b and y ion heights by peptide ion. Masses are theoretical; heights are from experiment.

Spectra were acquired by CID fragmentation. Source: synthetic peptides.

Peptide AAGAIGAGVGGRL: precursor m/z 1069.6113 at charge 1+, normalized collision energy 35
345.224	18 (y3)
384.224	24 (b5)
402.246	59 (y4)
441.246	52 (b6)
501.314	42 (y5)
512.283	45 (b7)
558.336	92 (y6)
569.304	82 (b8)
629.373	100 (y7)
668.373	107 (b9)
686.394	149 (y8)
725.394	46 (b10)
782.416	224 (b11)
799.478	166 (y9)
870.516	80 (y10)
927.537	266 (y11)
938.517	1000 (b12)
998.574	55 (y12)

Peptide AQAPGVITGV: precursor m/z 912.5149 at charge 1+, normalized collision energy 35
271.140	2 (b3)
276.155	2 (y3)
368.193	3 (b4)
389.239	11 (y4)
425.214	4 (b5)
488.308	4 (y5)
524.283	120 (b6)
545.329	2 (y6)
637.367	316 (b7)
642.382	1000 (y7)
713.419	325 (y8)
738.414	189 (b8)
795.436	100 (b9)
841.478	3 (y9)

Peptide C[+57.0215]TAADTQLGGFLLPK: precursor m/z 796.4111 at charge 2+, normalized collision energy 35
244.166	330 (y2)
262.086	56 (b2)
333.123	116 (b3)
357.250	281 (y3)
404.160	79 (b4)
470.334	141 (y4)
519.187	136 (b5)
537.321	12 (y10++)
617.402	93 (y5)
620.234	72 (b6)
630.353	7 (y12++)
665.872	35 (y13++)
674.424	227 (y6)
716.396	17 (y14++)
731.445	688 (y7)
748.293	151 (b7)
844.529	524 (y8)
861.377	280 (b8)
918.399	94 (b9)
972.588	210 (y9)
975.420	38 (b10)
1073.635	305 (y10)
1122.488	155 (b11)
1188.662	346 (y11)
1235.573	437 (b12)
1259.699	199 (y12)
1330.737	466 (y13)
1348.657	1000 (b13)
1431.784	2 (y14)
1445.709	24 (b14)

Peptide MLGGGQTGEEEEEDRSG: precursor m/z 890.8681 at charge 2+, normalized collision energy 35
302.153	22 (b3)
319.172	97 (y3)
359.175	11 (b4)
416.196	16 (b5)
434.199	168 (y4)
544.255	82 (b6)
563.242	240 (y5)
619.244	3 (y11++)
645.302	90 (b7)
683.274	20 (y12++)
692.285	274 (y6)
702.324	43 (b8)
711.784	20 (y13++)
740.295	55 (y14++)
768.806	1000 (y15++)
809.836	248 (b15++)
821.327	338 (y7)
825.348	233 (y16++)
831.367	125 (b9)
853.352	174 (b16++)
950.370	386 (y8)
960.409	79 (b10)
1079.412	154 (y9)
1089.452	103 (b11)
1136.434	707 (y10)
1218.494	114 (b12)
1237.481	650 (y11)
1347.537	110 (b13)
1365.540	74 (y12)
1422.562	71 (y13)
1462.564	96 (b14)
1479.583	68 (y14)
1536.604	184 (y15)
1618.665	1 (b15)
1649.688	6 (y16)

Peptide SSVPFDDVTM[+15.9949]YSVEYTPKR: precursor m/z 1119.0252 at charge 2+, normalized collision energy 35
371.193	3 (b4)
400.267	61 (y3)
501.314	48 (y4)
518.261	5 (b5)
633.288	15 (b6)
645.313	8 (y10++)
664.378	74 (y5)
695.837	9 (y11++)
745.371	3 (y12++)
748.315	10 (b7)
793.420	142 (y6)
802.885	30 (y13++)
847.383	12 (b8)
860.398	45 (y14++)
892.489	71 (y7)
933.933	5 (y15++)
948.431	10 (b9)
979.521	194 (y8)
982.459	1000 (y16++)
1031.969	109 (b18++)
1031.993	109 (y17++)
1075.509	70 (y18++)
1095.466	39 (b10)
1142.584	141 (y9)
1258.530	21 (b11)
1289.620	68 (y10)
1345.562	6 (b12)
1390.667	153 (y11)
1444.630	13 (b13)
1489.736	94 (y12)
1604.762	142 (y13)
1719.789	29 (y14)
1736.736	22 (b15)
1837.784	15 (b16)
1934.836	2 (b17)
1963.911	49 (y16)